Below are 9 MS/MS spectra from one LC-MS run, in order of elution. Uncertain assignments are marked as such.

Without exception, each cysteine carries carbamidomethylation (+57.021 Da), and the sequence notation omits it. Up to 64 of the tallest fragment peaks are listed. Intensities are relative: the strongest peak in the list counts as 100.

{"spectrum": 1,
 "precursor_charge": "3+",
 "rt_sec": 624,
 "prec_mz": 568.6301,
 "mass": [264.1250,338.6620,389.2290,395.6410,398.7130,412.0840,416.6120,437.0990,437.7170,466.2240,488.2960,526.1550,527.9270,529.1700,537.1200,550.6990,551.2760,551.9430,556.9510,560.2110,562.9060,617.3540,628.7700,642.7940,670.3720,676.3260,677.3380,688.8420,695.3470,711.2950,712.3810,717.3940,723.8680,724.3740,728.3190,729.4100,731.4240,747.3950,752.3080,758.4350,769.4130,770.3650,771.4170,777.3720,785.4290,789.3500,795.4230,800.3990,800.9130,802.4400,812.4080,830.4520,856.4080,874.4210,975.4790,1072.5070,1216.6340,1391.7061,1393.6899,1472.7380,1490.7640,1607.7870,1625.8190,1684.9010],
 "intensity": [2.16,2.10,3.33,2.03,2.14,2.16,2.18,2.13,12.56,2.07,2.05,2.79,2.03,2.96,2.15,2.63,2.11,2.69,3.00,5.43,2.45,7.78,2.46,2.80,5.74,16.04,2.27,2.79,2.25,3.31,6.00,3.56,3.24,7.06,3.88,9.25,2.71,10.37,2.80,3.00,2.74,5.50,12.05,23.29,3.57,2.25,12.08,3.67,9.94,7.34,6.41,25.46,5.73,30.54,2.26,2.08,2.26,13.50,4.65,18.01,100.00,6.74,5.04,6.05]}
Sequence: NVVRPYTPTNTNAEK
Estimated confidence: very high, 99%
Calculated monoisotopic mass: 1702.8638 Da
Explained intensity: 59%
Fragment annotation: 338.6620 y6^2; 437.7170 y8^2; 676.3260 y6; 712.3810 b6-NH3; 729.4100 b6; 777.3720 y7; 795.4230 y14^2; 830.4520 b7; 856.4080 y8-H2O; 874.4210 y8; 975.4790 y9; 1391.7061 y12; 1472.7380 y13-H2O; 1490.7640 y13

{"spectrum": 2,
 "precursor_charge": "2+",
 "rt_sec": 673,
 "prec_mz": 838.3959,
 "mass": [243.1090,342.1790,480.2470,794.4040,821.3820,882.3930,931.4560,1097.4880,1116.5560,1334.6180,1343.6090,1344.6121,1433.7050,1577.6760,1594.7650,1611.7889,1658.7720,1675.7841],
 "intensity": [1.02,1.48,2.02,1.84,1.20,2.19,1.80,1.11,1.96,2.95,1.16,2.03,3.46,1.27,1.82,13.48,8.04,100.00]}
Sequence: NQVAM[+15.9949]NAHNTVFDAK
Estimated confidence: high, 90%
Calculated monoisotopic mass: 1674.7784 Da
Explained intensity: 81%
Fragment annotation: 243.1090 b2; 342.1790 b3; 480.2470 y4; 794.4040 y7; 882.3930 b8; 931.4560 y8; 1097.4880 b10; 1116.5560 y10; 1334.6180 y12; 1343.6090 b12; 1433.7050 y13; 1675.7841 p

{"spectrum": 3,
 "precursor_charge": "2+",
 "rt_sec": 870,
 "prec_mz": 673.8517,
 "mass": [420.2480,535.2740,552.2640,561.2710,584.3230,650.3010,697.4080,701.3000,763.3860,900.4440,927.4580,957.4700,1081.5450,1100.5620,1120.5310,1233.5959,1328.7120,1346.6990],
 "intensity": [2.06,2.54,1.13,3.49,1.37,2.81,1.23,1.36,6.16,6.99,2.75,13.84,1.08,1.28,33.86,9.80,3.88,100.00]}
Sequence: IIYGHLDDATTK
Estimated confidence: very high, 99%
Calculated monoisotopic mass: 1345.6878 Da
Explained intensity: 95%
Fragment annotation: 420.2480 y4; 535.2740 y5; 552.2640 y10-NH3^2; 584.3230 b5; 650.3010 y6; 697.4080 b6; 763.3860 y7; 900.4440 y8; 927.4580 b8; 957.4700 y9; 1081.5450 b10-H2O; 1120.5310 y10; 1233.5959 y11; 1346.6990 p

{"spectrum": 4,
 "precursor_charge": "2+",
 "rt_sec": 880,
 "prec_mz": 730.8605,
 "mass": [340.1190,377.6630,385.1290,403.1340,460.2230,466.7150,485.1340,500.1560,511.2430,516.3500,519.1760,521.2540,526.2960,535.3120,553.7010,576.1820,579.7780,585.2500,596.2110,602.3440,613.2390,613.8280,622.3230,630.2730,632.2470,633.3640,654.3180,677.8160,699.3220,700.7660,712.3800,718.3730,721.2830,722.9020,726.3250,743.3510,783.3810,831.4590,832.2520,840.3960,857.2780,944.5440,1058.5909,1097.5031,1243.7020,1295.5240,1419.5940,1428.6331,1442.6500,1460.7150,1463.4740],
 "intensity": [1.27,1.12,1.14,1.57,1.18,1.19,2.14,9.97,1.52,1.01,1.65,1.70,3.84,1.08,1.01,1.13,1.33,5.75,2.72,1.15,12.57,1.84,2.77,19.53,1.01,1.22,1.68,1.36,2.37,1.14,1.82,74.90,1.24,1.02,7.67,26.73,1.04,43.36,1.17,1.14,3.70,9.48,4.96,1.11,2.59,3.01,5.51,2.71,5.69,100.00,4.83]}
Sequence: GCGQNIIPSSTGAAK
Estimated confidence: high, 90%
Calculated monoisotopic mass: 1459.7089 Da
Explained intensity: 80%
Fragment annotation: 385.1290 b4-H2O; 403.1340 b4; 500.1560 b5-NH3; 613.2390 b6-NH3; 613.8280 y13-NH3^2; 630.2730 b6; 718.3730 y8; 726.3250 b7-NH3; 743.3510 b7; 831.4590 y9; 840.3960 b8; 944.5440 y10; 1058.5909 y11; 1097.5031 b11-H2O; 1460.7150 p

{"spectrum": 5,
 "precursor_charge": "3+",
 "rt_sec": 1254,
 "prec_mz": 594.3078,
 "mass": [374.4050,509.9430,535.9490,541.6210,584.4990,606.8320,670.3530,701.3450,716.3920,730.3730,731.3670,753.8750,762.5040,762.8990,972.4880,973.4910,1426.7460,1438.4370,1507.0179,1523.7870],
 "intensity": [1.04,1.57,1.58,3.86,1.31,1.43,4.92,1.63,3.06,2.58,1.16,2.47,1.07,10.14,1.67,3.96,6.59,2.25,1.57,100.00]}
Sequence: ASVPSGASTGIHEAVELR
Estimated confidence: low, 60%
Fragment annotation: 541.6210 y16^3; 670.3530 y13^2; 716.3920 y6; 753.8750 y15-NH3^2; 1426.7460 y14; 1523.7870 y15

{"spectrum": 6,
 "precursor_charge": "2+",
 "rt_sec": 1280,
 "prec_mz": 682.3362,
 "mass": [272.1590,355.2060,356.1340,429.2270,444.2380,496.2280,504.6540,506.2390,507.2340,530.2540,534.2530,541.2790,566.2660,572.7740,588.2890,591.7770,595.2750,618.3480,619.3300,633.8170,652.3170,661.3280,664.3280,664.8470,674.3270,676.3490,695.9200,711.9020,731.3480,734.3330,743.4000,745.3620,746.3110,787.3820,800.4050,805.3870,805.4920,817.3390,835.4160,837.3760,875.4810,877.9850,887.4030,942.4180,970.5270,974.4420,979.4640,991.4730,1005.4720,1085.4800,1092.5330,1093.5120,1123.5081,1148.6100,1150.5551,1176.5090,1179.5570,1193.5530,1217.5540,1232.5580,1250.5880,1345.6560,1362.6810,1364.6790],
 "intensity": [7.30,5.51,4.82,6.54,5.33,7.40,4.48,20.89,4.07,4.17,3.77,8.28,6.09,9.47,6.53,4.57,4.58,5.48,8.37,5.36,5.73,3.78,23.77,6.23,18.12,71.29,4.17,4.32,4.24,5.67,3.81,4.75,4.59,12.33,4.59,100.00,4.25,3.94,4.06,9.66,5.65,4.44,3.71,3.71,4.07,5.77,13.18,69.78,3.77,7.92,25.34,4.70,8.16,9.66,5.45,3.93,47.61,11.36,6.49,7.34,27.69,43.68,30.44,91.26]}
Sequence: IASTWEGIQACK
Estimated confidence: very high, 99%
Calculated monoisotopic mass: 1362.6602 Da
Explained intensity: 50%
Fragment annotation: 272.1590 b3; 355.2060 b4-H2O; 496.2280 y8^2; 506.2390 y4; 541.2790 b5-H2O; 619.3300 y5; 676.3490 y6; 745.3620 b7; 787.3820 y7-H2O; 805.3870 y7; 974.4420 y8-NH3; 991.4730 y8; 1092.5330 y9; 1179.5570 y10; 1217.5540 b11; 1232.5580 y11-H2O; 1250.5880 y11

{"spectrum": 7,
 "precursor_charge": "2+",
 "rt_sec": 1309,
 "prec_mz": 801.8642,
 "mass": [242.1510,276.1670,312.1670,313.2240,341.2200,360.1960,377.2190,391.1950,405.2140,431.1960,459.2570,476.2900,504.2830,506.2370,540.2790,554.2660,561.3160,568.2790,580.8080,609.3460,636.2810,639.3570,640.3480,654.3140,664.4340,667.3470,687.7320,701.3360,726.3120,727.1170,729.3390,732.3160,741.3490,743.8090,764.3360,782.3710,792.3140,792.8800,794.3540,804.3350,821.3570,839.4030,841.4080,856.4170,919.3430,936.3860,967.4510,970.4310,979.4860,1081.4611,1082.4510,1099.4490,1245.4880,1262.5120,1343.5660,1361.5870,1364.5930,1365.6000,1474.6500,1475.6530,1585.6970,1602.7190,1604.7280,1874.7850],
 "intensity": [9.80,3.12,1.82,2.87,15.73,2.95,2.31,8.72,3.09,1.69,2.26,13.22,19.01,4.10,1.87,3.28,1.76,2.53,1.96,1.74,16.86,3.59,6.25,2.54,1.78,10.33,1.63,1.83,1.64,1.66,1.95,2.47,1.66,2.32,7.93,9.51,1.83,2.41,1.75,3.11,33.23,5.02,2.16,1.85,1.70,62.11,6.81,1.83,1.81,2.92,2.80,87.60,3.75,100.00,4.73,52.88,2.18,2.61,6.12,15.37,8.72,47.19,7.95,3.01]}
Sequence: GAIVYYDGQMNDTR
Estimated confidence: very high, 99%
Calculated monoisotopic mass: 1601.7144 Da
Explained intensity: 82%
Fragment annotation: 242.1510 b3; 276.1670 y2; 313.2240 a4; 341.2200 b4; 391.1950 y3; 476.2900 a5; 504.2830 b5; 636.2810 y5; 667.3470 b6; 764.3360 y6; 782.3710 b7; 804.3350 y7-NH3; 821.3570 y7; 839.4030 b8; 936.3860 y8; 967.4510 b9; 1081.4611 b10-NH3; 1099.4490 y9; 1245.4880 y10-NH3; 1262.5120 y10; 1343.5660 y11-H2O; 1361.5870 y11; 1474.6500 y12; 1602.7190 p

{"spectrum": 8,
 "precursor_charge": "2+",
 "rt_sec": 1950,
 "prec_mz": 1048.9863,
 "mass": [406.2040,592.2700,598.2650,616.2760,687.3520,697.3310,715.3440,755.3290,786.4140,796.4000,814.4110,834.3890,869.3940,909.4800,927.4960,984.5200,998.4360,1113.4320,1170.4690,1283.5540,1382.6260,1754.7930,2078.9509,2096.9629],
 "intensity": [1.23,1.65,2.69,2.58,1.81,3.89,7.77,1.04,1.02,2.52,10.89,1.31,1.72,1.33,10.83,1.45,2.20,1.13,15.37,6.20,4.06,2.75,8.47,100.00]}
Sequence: ADGVSWVVIGDENYGEGSSR
Estimated confidence: very high, 99%
Calculated monoisotopic mass: 2095.9447 Da
Explained intensity: 96%
Fragment annotation: 406.2040 y4; 592.2700 y6; 598.2650 b6-H2O; 616.2760 b6; 687.3520 a7; 697.3310 b7-H2O; 715.3440 b7; 755.3290 y7; 786.4140 a8; 796.4000 b8-H2O; 814.4110 b8; 834.3890 y15^2; 869.3940 y16-NH3^2; 909.4800 b9-H2O; 927.4960 b9; 984.5200 b10; 998.4360 y9; 1113.4320 y10; 1170.4690 y11; 1283.5540 y12; 1382.6260 y13; 1754.7930 y16; 2096.9629 p

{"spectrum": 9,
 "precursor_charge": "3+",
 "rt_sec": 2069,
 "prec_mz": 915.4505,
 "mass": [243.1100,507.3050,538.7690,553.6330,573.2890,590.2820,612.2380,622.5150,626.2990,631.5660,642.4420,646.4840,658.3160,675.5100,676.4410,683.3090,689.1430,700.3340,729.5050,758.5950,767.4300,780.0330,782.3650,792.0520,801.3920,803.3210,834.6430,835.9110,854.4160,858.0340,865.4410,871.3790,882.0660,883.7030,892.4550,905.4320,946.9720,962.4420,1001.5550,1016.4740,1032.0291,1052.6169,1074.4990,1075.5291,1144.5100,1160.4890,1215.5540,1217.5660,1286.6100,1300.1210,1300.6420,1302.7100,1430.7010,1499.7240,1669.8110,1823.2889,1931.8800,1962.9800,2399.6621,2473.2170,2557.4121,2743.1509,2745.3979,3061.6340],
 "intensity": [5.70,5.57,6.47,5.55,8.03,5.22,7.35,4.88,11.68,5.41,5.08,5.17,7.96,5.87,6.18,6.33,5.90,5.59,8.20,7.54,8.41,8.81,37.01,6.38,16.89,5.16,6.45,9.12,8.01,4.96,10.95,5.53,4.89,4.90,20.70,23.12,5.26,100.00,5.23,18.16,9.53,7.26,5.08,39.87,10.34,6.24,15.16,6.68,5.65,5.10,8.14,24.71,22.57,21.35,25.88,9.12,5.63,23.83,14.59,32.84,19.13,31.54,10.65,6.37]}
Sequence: GVNPDEAVAYGAAVQGGILGGEQDDLTK
Estimated confidence: high, 90%
Calculated monoisotopic mass: 2743.3301 Da
Explained intensity: 44%
Fragment annotation: 243.1100 QGG internal; 573.2890 y5-H2O; 683.3090 b7; 782.3650 b8; 905.4320 y8; 962.4420 y9; 1016.4740 b10; 1075.5291 y10; 1144.5100 b12; 1215.5540 b13; 1430.7010 y14; 1499.7240 b16; 1669.8110 b18; 1962.9800 y20

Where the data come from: The biological source of the sample is Phytophthora nicotianae. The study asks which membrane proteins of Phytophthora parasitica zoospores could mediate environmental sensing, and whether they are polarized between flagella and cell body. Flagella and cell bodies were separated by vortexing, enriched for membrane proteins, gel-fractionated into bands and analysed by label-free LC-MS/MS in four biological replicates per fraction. The peptides come from proteins digested with trypsin. MS instrument: timsTOF Pro.